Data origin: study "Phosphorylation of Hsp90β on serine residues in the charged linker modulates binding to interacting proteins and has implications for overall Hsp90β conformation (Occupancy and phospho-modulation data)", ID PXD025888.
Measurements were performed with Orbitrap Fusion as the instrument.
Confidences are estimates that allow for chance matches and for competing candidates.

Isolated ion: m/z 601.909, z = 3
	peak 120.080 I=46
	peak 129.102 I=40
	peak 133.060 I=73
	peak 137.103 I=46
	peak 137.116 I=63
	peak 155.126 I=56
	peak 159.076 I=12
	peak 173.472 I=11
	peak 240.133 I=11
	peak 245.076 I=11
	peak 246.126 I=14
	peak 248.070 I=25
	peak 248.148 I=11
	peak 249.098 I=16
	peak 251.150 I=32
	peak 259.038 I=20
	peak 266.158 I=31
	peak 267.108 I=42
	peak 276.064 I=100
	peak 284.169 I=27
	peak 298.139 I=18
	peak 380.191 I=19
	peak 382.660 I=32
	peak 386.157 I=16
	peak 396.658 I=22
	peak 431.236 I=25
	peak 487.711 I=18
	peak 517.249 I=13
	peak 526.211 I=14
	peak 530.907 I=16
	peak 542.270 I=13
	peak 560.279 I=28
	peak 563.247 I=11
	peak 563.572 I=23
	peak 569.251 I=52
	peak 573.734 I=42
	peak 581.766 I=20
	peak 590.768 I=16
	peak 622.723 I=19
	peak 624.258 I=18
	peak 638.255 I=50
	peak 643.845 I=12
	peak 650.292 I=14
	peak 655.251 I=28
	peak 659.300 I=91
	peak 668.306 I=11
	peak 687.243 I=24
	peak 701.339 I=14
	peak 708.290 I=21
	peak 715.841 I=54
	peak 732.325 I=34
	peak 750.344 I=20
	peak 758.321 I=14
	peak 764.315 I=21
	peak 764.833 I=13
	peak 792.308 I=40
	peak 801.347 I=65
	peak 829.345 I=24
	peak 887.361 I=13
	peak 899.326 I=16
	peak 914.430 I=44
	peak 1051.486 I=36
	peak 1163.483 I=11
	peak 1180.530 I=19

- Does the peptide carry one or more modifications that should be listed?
  Yes. To report: carbamidomethylation on C2, phosphorylation on S8 and a heavy SILAC label on K14.

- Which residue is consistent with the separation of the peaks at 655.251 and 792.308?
  Subtraction gives 137.057, which matches the residue mass of histidine (H) (137.059).

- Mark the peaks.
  [(276.064, "b2"), (659.300, "y11-H3PO4++"), (801.347, "y7-H3PO4"), (137.116, "y1-H2O"), (155.126, "y1"), (715.841, "y12-H3PO4++"), (569.251, "precursor-H3PO4+++"), (638.255, "b11-H3PO4++"), (120.080, "imm F"), (914.430, "y8-H3PO4"), (267.108, "int. HE"), (573.734, "b10-H3PO4++"), (792.308, "b6"), (1051.486, "y9-H3PO4"), (732.325, "y6"), (251.150, "int. IH"), (266.158, "y2-H2O"), (655.251, "b5"), (560.279, "y4"), (284.169, "y2"), (248.070, "a2"), (431.236, "y3"), (687.243, "b11++"), (563.572, "y13+++"), (396.658, "b6++"), (708.290, "y11++"), (764.315, "a6"), (622.723, "b10++"), (380.191, "int. IHE"), (1180.530, "y10-H3PO4"), (487.711, "b8-H3PO4++"), (899.326, "y7"), (590.768, "y10-H3PO4++"), (249.098, "int. HE-H2O"), (526.211, "b4"), (517.249, "int. IHEH"), (764.833, "y12++"), (542.270, "y4-H2O"), (245.076, "int. DE")]

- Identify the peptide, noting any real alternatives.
  * DC[Carbamidomethyl]IHEHLS[Phospho]GDEFEK[Label:13C(6)15N(2)] | almost certain